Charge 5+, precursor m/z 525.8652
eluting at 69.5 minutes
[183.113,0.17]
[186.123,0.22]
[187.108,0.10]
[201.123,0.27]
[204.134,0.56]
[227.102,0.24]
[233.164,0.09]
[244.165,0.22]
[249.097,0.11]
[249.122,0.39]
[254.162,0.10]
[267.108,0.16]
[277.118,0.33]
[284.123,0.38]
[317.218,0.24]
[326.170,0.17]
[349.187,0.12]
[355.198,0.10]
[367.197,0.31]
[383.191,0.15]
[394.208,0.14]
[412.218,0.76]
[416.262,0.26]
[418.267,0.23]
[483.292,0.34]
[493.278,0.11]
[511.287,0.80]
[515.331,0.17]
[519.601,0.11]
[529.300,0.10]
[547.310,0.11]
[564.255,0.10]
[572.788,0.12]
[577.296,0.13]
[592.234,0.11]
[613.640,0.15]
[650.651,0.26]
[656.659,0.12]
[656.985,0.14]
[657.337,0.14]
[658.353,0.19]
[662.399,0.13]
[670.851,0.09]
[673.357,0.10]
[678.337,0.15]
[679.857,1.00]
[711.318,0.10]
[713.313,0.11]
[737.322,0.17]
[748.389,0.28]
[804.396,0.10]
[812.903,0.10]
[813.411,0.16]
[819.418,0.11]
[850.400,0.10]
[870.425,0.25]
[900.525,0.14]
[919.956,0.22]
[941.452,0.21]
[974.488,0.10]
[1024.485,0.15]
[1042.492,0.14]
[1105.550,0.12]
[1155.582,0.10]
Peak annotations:
mz,ion
204.134,y2
317.218,y3
418.267,y4
547.310,y5
678.337,y6
1105.550,y10
679.857,y12 2+
748.389,y13 2+
812.903,y14 2+
870.425,y15 2+
919.956,y16 2+
613.640,y16 3+
656.659,y17 3+
186.123,b2
412.218,b4
511.287,b5
658.353,b6
394.208,b7 2+
974.488,b17 2+
187.108,y2-NH3
201.123,y4-NH3 2+
529.300,y5-H2O
670.851,y12-H2O 2+
804.396,y14-NH3 2+
493.278,b5-H2O
483.292,a5
227.102,int PE
249.097,int EH-H2O
249.122,int FE-CO
254.162,int PR
267.108,int EH
277.118,int FE
284.123,int GPE
326.170,int PEV
383.191,int GPEV
813.411,y14 2+ iso1
Top hit: KGPEVFEVDEHPRPQTTMETLGK
Chance of being right: 99%
Competing matches: none
Formula: C114H181N31O38S
Theoretical neutral mass: 2624.2905 Da
Precursor error: -0.3 ppm
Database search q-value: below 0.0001
Neutral mass: 2624.290 Da
Residues the ladder does not order: K1-G2, P3-E4, P12-R13, P14-T17, G22-K23

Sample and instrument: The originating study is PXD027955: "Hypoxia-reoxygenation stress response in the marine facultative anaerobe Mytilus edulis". The sample comes from Mytilus edulis. The sample: material: digestive gland mitochondria; extract: phosphoprotein enrichment; treatment: hypoxia-reoxygenation (10 min anoxia, 15 min reoxygenation). The digest was prepared with trypsin. Tandem mass spectra were obtained on Q Exactive.